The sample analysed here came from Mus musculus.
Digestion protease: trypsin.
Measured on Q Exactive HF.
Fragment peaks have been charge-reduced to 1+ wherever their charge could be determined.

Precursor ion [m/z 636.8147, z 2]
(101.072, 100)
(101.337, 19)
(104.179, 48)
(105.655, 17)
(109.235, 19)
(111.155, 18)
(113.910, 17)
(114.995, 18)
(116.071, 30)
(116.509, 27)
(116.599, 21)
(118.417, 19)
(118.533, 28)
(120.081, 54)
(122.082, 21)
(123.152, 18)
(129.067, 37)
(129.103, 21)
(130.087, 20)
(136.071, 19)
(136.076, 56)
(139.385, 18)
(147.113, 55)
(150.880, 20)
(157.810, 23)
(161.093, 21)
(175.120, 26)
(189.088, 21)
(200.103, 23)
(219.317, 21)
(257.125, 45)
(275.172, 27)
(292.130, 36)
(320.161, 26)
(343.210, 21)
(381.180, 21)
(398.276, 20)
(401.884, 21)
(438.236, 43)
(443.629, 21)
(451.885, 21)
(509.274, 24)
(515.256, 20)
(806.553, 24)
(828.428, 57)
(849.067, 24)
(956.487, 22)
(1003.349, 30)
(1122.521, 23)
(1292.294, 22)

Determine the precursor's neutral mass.
From (m/z − 1.00728) × 2 we get 1271.615 Da.

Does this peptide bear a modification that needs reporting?
No, nothing to report.

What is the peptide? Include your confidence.
TSQQGYVAYQK (confidence 0.99)

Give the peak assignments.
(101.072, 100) [imm(Q)]
(101.337, 19) [none]
(104.179, 48) [none]
(105.655, 17) [none]
(109.235, 19) [none]
(111.155, 18) [none]
(113.910, 17) [none]
(114.995, 18) [none]
(116.071, 30) [none]
(116.509, 27) [none]
(116.599, 21) [none]
(118.417, 19) [none]
(118.533, 28) [none]
(120.081, 54) [none]
(122.082, 21) [none]
(123.152, 18) [none]
(129.067, 37) [none]
(129.103, 21) [y1-18]
(130.087, 20) [y1-17]
(136.071, 19) [none]
(136.076, 56) [imm(Y)]
(139.385, 18) [none]
(147.113, 55) [y1]
(150.880, 20) [none]
(157.810, 23) [none]
(161.093, 21) [a2]
(175.120, 26) [none]
(189.088, 21) [b2]
(200.103, 23) [none]
(219.317, 21) [none]
(257.125, 45) [none]
(275.172, 27) [y2]
(292.130, 36) [none]
(320.161, 26) [int GYV]
(343.210, 21) [none]
(381.180, 21) [none]
(398.276, 20) [none]
(401.884, 21) [none]
(438.236, 43) [y3]
(443.629, 21) [none]
(451.885, 21) [none]
(509.274, 24) [y4]
(515.256, 20) [none]
(806.553, 24) [none]
(828.428, 57) [y7]
(849.067, 24) [none]
(956.487, 22) [y8]
(1003.349, 30) [none]
(1122.521, 23) [none]
(1292.294, 22) [none]

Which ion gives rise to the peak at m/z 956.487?
The ion observed at m/z 956.487 is y8. It represents the last 8 residues (QGYVAYQK), charge 1+.

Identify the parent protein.
Ubiquitin carboxyl-terminal hydrolase 48 (Usp48, Q3V0C5), residues 936 to 946.

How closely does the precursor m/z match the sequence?
The m/z calculates to 636.8146, so the error is +0.2 ppm.

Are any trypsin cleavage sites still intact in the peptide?
Missed cleavages: none.